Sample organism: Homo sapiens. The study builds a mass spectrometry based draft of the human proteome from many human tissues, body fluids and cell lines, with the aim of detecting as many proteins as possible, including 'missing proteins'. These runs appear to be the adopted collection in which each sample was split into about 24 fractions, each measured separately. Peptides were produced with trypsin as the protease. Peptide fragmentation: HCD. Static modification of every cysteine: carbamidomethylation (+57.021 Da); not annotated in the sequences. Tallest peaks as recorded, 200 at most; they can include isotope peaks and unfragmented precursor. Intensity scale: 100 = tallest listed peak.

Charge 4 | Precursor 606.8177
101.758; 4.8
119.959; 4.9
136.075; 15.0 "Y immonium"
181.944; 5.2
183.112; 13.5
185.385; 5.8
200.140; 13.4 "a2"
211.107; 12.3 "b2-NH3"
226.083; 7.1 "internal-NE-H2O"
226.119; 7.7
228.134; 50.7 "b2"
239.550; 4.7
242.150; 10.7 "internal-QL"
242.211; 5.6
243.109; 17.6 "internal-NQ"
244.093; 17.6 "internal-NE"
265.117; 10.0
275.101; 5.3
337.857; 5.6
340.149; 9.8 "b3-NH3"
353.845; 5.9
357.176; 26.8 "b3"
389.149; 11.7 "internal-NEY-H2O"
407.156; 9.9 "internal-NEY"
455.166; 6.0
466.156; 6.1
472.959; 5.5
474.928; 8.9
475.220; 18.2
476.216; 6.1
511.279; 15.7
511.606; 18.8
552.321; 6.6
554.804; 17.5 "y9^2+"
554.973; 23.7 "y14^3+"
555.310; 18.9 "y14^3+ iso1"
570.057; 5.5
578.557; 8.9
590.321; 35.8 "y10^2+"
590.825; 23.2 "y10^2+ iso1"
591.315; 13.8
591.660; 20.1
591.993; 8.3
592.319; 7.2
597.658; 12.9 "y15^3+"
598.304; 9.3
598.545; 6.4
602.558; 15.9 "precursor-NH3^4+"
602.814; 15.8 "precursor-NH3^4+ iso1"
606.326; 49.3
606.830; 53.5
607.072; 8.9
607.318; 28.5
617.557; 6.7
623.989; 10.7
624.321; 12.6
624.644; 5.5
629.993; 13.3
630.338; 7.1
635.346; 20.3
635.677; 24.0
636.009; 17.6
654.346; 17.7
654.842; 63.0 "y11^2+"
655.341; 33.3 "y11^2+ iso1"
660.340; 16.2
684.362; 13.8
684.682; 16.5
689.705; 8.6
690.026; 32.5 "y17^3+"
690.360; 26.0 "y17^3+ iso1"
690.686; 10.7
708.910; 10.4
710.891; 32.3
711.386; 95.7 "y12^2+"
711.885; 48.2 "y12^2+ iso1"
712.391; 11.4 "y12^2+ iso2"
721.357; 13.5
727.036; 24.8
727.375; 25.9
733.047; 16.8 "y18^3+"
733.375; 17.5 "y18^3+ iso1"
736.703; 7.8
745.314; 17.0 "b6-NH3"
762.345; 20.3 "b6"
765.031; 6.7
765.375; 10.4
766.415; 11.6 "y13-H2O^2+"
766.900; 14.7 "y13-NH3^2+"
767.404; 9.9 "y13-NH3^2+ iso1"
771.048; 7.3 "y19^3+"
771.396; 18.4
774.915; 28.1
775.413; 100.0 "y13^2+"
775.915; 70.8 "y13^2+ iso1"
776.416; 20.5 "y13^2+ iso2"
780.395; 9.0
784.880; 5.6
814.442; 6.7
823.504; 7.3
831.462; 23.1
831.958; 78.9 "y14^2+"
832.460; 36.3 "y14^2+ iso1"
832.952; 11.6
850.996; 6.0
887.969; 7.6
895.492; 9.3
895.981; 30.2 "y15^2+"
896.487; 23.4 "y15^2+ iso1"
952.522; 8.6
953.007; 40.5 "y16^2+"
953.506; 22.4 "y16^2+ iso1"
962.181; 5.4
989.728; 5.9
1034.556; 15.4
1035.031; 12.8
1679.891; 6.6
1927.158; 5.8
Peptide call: LNEYNQLQLQ[+0.9840]AAHAQEQIRR 0.60; LNEYNQLQLQAAHAQEQIRR as its M+1 isotope 0.15; LNEYNQLQ[+0.9840]LQAAHAQEQIRR 0.15
Protein match: Alpha-S1-casein (CSN1S1, P47710); Position in protein: 106-125; Species: Homo sapiens; Observed mass: 2423.242 Da